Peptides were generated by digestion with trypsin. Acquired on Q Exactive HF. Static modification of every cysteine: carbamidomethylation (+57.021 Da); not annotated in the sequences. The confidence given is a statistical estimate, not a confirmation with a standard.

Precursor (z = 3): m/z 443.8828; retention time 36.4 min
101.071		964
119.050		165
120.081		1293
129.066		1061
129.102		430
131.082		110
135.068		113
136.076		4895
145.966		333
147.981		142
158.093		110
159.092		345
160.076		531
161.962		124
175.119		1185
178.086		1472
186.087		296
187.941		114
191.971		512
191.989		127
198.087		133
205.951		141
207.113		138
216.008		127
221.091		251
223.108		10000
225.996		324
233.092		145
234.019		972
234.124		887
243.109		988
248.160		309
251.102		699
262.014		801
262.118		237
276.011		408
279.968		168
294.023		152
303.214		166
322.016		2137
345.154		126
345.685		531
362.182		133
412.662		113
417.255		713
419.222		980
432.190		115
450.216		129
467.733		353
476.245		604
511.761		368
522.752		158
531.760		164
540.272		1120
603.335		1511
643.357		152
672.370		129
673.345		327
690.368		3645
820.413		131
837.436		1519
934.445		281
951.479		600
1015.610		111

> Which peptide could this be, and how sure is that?
SYGANFSWNKR (high)

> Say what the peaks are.
101.071 (internal-GA-CO), 120.081 (imm F), 129.066 (internal-GA), 136.076 (imm Y), 158.093 (y1-NH3), 159.092 (imm W), 175.119 (y1), 186.087 (internal-AN), 221.091 (internal-YG), 223.108 (a2), 233.092 (b2-H2O), 234.124 (internal-NF-CO), 243.109 (internal-GAN), 251.102 (b2), 262.118 (internal-NF), 303.214 (y2), 345.685 (y5^2), 417.255 (y3), 419.222 (y6^2), 467.733 (y7-NH3^2), 476.245 (y7^2), 511.761 (y8^2), 531.760 (y9-NH3^2), 540.272 (y9^2), 603.335 (y4), 673.345 (y5-NH3), 690.368 (y5), 820.413 (y6-NH3), 837.436 (y6), 934.445 (y7-NH3), 951.479 (y7)

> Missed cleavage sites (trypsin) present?
The count is 1, after K10.

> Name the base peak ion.
The ion a2 gives the peak at m/z 223.108; it corresponds to the first 2 residues (SY), charge 1+, minus CO.

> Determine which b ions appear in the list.
b2.